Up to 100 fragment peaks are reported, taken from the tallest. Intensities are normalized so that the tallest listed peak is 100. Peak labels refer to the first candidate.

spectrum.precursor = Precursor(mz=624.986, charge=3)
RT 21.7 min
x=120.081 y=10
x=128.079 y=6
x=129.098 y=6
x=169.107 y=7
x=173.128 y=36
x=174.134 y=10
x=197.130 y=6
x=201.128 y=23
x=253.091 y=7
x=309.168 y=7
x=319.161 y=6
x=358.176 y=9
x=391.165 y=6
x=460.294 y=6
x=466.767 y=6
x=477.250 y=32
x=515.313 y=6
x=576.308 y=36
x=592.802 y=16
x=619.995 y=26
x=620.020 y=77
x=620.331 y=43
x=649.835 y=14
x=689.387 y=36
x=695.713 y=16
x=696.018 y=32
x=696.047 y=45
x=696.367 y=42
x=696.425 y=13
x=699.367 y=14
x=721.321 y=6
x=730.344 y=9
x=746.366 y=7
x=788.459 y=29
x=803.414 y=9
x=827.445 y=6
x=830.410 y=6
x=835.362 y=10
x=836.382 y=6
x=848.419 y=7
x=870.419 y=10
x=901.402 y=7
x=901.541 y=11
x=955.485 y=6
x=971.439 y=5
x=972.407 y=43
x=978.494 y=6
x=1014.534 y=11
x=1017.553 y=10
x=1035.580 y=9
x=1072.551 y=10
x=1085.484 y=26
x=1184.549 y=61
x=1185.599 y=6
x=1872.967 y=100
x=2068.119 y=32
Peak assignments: y5 = 477.250; y6 = 576.308; y7 = 689.387; y8 = 788.459; y9 = 901.541; b3 = 391.165; b8 = 972.407; b9 = 1085.484; b10 = 1184.549
Candidates, best first:
1. M[+15.9949]DKSEIHDIVLVGGSTR - 0.90
Modifications: oxidation on M1
Molecular formula: C78H133N23O28S
Matched intensity: 27%
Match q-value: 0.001
Measured neutral mass: 1871.936 Da
Stretches of unproven order: M1-K3, S4-D8, G13-R17

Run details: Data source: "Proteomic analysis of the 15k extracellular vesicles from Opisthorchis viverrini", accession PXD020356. The sample derives from Opisthorchis viverrini. Experimental condition: material: extracellular vesicles pelleting at 15,000 g (microvesicles); extract: EV cargo (luminal) proteins. Peptides were generated by digestion with trypsin. These spectra were measured on TripleTOF 6600.